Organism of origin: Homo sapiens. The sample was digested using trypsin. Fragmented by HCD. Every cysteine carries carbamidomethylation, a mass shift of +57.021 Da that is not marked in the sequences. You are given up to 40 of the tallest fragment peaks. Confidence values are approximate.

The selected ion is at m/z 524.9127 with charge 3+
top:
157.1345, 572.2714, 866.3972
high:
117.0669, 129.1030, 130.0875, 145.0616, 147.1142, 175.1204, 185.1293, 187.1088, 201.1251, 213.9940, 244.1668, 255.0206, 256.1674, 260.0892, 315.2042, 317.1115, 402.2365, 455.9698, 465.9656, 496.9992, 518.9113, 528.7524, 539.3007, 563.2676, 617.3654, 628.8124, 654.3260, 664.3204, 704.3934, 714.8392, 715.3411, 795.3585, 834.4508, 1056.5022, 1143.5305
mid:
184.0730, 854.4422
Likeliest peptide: GSGDISSDSIDHSPAK (confidence 99%)
Mods: none | Elemental formula: C63H101N19O28 | Share of listed intensity explained: 53% | Backbone bonds with an ion: 10 of 15 | Protein: Histone-lysine N-methyltransferase SUV39H2 (SUV39H2, Q9H5I1) | Protein positions: 376-391 | Protein's organism: Homo sapiens | Neutral mass: 1571.716 Da
Peaks accounted for: 147.1142: y1, 315.2042: y3, 402.2365: y4, 539.3007: y5, 654.3260: y6, 854.4422: y8, 1056.5022: y10, 528.7524: y10^2+, 1143.5305: y11, 572.2714: y11^2+, 628.8124: y12^2+, 714.8392: y14^2+, 145.0616: b2, 317.1115: b4, 129.1030: y1-H2O, 130.0875: y1-NH3, 201.1251: y2-NH3, 563.2676: y11-H2O^2+, 184.0730: b3-H2O, 117.0669: a2, 518.9113: precursor-H2O^3+, 260.0892: SGD internal, 715.3411: y14^2+ iso1